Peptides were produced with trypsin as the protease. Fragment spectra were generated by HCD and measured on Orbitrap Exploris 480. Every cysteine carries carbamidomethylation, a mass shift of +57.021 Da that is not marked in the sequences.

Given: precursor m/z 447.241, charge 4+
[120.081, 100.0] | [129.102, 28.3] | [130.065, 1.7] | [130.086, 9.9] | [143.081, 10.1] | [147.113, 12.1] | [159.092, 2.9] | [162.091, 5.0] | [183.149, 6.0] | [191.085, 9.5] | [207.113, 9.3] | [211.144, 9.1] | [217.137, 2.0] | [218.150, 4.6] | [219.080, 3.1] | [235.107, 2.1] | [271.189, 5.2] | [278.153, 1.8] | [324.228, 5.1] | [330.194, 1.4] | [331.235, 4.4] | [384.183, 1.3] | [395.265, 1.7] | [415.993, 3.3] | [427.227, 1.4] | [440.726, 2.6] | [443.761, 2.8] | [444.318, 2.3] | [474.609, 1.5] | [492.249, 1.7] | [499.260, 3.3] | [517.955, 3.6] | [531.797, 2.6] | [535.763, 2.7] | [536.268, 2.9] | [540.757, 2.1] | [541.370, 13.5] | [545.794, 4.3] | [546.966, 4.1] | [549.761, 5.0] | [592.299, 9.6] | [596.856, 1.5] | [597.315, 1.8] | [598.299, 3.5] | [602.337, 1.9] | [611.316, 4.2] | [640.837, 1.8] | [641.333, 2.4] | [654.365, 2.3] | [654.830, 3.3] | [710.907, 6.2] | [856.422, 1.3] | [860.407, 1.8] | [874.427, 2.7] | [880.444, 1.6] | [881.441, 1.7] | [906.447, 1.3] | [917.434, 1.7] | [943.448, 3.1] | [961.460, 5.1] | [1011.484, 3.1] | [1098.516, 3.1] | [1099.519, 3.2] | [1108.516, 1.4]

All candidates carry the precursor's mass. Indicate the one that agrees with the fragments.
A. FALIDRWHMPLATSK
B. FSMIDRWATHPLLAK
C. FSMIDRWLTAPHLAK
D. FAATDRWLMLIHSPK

Option B.

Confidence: 0.99
Peaks accounted for:
120.081 → imm F
129.102 → y1-H2O
130.086 → y1-NH3
147.113 → y1
159.092 → imm W
183.149 → int PL-CO
191.085 → int SM-CO
207.113 → a2
211.144 → int PL
218.150 → y2
219.080 → int SM
235.107 → b2
271.189 → y5^2
324.228 → int PLL
331.235 → y3
395.265 → int PLLA
444.318 → y4
517.955 → y13^3
541.370 → y5
546.966 → y14^3
596.856 → y10^2
654.365 → y11^2
710.907 → y12^2
1108.516 → b9